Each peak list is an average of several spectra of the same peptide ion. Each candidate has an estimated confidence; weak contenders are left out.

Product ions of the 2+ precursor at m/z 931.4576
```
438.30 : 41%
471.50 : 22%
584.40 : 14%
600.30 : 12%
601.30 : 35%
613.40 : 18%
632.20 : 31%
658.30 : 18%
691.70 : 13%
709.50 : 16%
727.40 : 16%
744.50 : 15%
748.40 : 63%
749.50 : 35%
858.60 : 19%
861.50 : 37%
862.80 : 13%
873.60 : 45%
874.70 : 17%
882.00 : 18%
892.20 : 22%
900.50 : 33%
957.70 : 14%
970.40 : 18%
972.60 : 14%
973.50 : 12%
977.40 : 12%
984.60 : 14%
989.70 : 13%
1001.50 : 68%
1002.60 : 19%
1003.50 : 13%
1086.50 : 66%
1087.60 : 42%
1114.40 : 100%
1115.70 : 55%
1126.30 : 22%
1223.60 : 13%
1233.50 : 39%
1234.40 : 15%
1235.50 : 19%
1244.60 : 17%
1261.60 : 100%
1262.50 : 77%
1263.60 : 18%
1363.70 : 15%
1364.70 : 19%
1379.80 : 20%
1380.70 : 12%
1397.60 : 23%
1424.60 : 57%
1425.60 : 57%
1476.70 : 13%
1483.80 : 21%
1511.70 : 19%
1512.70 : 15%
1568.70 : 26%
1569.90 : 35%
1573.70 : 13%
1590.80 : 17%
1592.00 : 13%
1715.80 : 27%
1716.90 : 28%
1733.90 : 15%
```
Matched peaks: 438.30 -> y4, 601.30 -> y5 +Y, 748.40 -> y6 +F, 861.50 -> y7 +I, 632.20 -> y11++, 1363.70 -> y12 +T, 1476.70 -> y13 +L, 1590.80 -> y14 +N, 600.30 -> b5, 744.50 -> b7 +GS, 1001.50 -> b9 +EQ, 1114.40 -> b10 +I, 1261.60 -> b11 +F, 1424.60 -> b12 +Y, 1511.70 -> b13 +S, 1568.70 -> b14 +G, 1715.80 -> b15 +F, 858.60 -> b15++, 727.40 -> b7-NH3, 1244.60 -> b11-NH3 or y11-H2O, 749.50 -> y6 M+1, 1002.60 -> b9 M+1, 1425.60 -> b12 M+1, 1512.70 -> b13 M+1, 1592.00 -> y14 M+1, 1716.90 -> b15 M+1
ID: RDNLTGSEQIFYSGFK, probability 0.99
Mods: none; Molecular formula: C83H124N22O27; Monoisotopic mass: 1860.9006 Da; Explained intensity: 50%; Protein match: Tol-Pal system protein TolQ (tolQ, P0ABU9); Protein positions: 73-88; Organism: Escherichia coli

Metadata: The material is from Escherichia coli. Fragmentation was carried out by CID. The fragment scans are low resolution (about ±0.5 m/z).